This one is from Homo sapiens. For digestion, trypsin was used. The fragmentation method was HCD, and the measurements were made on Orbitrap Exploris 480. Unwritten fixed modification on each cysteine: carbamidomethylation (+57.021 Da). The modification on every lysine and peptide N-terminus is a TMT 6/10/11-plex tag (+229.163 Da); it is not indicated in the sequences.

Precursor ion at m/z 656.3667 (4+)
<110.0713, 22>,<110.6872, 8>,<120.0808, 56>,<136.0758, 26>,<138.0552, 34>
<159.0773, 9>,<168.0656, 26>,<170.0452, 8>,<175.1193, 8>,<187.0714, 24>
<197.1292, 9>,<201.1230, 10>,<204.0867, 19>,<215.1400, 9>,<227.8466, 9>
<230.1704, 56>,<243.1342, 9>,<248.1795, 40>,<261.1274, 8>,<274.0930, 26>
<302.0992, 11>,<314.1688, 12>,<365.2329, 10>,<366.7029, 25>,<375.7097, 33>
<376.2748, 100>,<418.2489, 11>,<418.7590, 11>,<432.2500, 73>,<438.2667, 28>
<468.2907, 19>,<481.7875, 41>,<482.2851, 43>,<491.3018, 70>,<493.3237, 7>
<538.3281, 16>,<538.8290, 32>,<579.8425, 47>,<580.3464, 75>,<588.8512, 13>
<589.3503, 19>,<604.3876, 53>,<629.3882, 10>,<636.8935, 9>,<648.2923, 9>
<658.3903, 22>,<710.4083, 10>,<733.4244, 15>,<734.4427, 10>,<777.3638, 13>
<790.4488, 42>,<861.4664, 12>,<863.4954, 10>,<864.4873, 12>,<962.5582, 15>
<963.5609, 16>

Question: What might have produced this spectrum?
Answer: AHPSQLVLTLEGEDLGELDK, near certain

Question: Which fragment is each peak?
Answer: y(1) (376.27) | y(2) (491.30) | y(3) (604.39) | y(4) (733.42) | y(5) (790.45) | b(2) (438.27) | b(5)++ (375.71) | b(6) (863.50) | b(6)++ (432.25) | b(7) (962.56) | b(7)++ (481.79) | b(8)++ (538.33) | b(9)++ (588.85) | b(5)-H2O++ (366.70) | b(9)-H2O++ (579.84) | b(9)-NH3++ (580.35) | int EG-CO (159.08) | int EG (187.07) | int LT-H2O (197.13) | int LT (215.14) | int LE (243.13) | int GED (302.10) | imm. H (110.07) | intact tag (230.17) | b(7)++ isotope (482.29) | b(7) isotope (963.56)

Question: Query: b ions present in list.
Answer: b2, b5, b6, b7, b8 and b9.